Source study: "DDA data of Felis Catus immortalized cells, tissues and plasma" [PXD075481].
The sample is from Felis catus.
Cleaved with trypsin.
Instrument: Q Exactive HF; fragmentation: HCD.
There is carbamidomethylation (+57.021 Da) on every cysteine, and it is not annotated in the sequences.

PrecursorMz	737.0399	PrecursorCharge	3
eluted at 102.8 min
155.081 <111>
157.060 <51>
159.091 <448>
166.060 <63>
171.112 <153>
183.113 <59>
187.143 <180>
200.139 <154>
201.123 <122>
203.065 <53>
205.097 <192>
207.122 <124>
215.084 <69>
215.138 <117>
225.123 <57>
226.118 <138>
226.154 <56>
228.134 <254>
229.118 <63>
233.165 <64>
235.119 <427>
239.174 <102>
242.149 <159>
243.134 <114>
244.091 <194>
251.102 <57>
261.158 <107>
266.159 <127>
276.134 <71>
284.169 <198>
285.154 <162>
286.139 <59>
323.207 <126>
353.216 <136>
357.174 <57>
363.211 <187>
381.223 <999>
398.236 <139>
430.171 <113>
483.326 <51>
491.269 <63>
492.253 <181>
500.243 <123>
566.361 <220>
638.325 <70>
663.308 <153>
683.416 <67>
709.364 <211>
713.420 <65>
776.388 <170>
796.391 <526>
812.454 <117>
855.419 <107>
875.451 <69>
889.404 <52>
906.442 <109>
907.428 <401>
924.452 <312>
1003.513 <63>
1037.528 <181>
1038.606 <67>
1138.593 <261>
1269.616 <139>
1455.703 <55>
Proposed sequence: LGLNLDQWMTIQSAEQPHK
Confidence in the match: firm, 99%
Runners-up: none
Mods: none
Elemental formula: C97H153N27O30S
Calculated mass: 2208.0997 Da
Precursor error: -0.8 ppm
Share of listed intensity explained: 71%
Bonds covered: 12 of 18
Protein's organism: Felis catus
Measured neutral mass: 2208.098 Da
Interpreted peaks: y(2) +HK 284.17 | y(3) +P 381.22 | y(5) +EQ 638.33 | y(6) +A 709.36 | y(7) +S 796.39 | y(8) +Q 924.45 | y(9) +I 1037.53 | y(10) +T 1138.59 | y(11) +M 1269.62 | y(12) +W 1455.70 | y(15)^2 +LDQ 906.44 | b(2) +LG 171.11 | b(4) +LN 398.24 | y(2)-H2O 266.16 | y(3)-H2O 363.21 | y(4)-H2O 491.27 | y(4)-NH3 492.25 | y(8)-NH3 907.43 | int. TI-CO 187.14 | int. LN-CO 200.14 | int. LD-CO 201.12 | int. PH-CO 207.12 | int. TI 215.14 | int. QP 226.12 | int. LN 228.13 | int. LD 229.12 | int. PH 235.12 | int. IQ 242.15 | int. DQ 244.09 | int. GLN 285.15 | int. LDQ 357.17 | int. DQW 430.17 | immonium W 159.09